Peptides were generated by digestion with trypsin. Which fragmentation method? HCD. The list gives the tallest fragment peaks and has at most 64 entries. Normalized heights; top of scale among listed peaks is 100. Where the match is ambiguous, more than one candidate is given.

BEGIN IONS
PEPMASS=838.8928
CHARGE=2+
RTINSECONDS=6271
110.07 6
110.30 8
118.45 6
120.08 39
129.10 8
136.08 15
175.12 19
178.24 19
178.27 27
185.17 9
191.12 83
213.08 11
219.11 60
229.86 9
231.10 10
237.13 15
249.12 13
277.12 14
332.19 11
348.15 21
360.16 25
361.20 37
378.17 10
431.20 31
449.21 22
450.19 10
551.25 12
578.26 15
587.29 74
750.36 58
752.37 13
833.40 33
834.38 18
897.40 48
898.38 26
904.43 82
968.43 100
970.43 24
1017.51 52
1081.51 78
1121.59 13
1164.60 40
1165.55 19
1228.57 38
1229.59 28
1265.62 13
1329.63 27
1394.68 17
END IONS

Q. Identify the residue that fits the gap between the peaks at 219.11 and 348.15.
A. Gap of 129.04 observed, consistent with residue mass 129.04 for glutamate (E).

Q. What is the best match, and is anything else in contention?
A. AFETFLAM(ox)YPEWR
Match probability: 0.99

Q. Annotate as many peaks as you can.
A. imm(F) 120.08; imm(Y) 136.08; y1 175.12; a2 191.12; b2 219.11; FE internal 277.12; FLA internal 332.19; b3 348.15; FET-H2O internal 360.16; y2 361.20; FET internal 378.17; b4-H2O 431.20; b4 449.21; b5-H2O 578.26; y4 587.29; y5 750.36; y6-CH4SO 833.40; y6 897.40; y7-CH4SO 904.43; y7 968.43; y8-CH4SO 1017.51; y8 1081.51; y9 1228.57; y10 1329.63; y11-CH4SO 1394.68

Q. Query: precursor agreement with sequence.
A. Calculation gives m/z 838.8925, hence an error of +0.3 ppm.

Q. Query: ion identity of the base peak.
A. m/z 968.43 = y7; the last 7 residues (AMYPEWR), charge 1+.

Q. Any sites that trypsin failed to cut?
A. No, none.

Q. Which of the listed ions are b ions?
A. b2, b3 and b4.